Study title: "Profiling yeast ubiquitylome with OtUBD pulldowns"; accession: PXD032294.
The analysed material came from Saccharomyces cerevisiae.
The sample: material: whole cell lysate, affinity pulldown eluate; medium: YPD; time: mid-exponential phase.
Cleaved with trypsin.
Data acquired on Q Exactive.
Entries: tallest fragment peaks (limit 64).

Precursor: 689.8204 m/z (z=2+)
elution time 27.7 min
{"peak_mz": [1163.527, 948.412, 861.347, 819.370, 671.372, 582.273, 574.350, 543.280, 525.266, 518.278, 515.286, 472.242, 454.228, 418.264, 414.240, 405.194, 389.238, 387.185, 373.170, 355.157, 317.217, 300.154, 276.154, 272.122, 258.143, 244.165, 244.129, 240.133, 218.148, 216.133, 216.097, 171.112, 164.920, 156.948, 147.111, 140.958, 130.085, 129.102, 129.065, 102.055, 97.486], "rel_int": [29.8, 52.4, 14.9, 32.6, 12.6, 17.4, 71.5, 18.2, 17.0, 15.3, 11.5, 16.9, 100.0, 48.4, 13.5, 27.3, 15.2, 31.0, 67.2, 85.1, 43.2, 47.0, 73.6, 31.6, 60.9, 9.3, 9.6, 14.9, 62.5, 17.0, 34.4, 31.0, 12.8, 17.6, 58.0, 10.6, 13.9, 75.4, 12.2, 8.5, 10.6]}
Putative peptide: TNSKEDADIEEK
Estimated probability: 99%
Mods: none; Precursor mass error: +0.2 ppm; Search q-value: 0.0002; Protein: Arginine permease CAN1 (CAN1, P04817); Position in protein: 2-13; Species: Saccharomyces cerevisiae; Observed mass: 1377.626 Da
What each peak is:
- imm E, 102.06
- y1-H2O, 129.10
- y1-NH3, 130.09
- y1, 147.11
- b2, 216.10
- y2-H2O, 258.14
- y2, 276.15
- internal-ADI, 300.15
- internal-KED-H2O, 355.16
- internal-KED, 373.17
- y3-H2O, 387.19
- y3, 405.19
- y4, 518.28
- y10^2+, 582.27
- y7, 819.37
- b8, 861.35
- y8, 948.41
- y10, 1163.53